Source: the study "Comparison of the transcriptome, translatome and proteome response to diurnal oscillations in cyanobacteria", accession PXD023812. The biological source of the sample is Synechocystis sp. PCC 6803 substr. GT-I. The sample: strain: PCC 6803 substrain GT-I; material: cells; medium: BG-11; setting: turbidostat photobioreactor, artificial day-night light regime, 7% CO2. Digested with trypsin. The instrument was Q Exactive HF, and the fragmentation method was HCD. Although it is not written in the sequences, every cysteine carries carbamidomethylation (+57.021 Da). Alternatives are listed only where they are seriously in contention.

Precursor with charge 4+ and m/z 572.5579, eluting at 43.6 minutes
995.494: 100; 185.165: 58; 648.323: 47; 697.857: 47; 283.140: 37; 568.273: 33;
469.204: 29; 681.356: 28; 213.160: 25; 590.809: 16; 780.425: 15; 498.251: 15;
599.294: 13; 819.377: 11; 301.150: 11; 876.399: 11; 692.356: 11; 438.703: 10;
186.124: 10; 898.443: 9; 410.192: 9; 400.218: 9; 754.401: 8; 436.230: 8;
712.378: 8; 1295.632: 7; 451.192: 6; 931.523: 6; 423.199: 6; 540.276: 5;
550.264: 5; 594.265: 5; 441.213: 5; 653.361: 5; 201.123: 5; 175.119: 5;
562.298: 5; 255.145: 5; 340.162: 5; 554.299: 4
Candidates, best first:
* LVPGQGEVIVN[+0.9840]GKPGEIYFNR, secure, 99%
Modified residues: deamidation on N11
Share of listed intensity explained: 87%
Bonds covered: 13 of 20
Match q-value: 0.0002
Species: Synechocystis sp.
Measured neutral mass: 2286.202 Da
Residues whose order the peaks leave open: L1-V2, P3-E7, G15-E16, F19-N20
Interpreted peaks:
995.494: y8
185.165: a2
648.323: y11^2+
697.857: y12^2+
283.140: PGQ internal
568.273: PGQGEV internal
469.204: PGQGE internal
681.356: b7
213.160: b2
590.809: y10^2+
780.425: b8
498.251: y8^2+
599.294: y4
301.150: N[+0.9840]GK internal
692.356: y19^3+
186.124: GK internal
898.443: y7
400.218: VN[+0.9840]GK internal
754.401: y13^2+
436.230: y3
712.378: y5
1295.632: y11
441.213: y7-NH3^2+
653.361: a7
175.119: y1
562.298: y9^2+
340.162: PGQG internal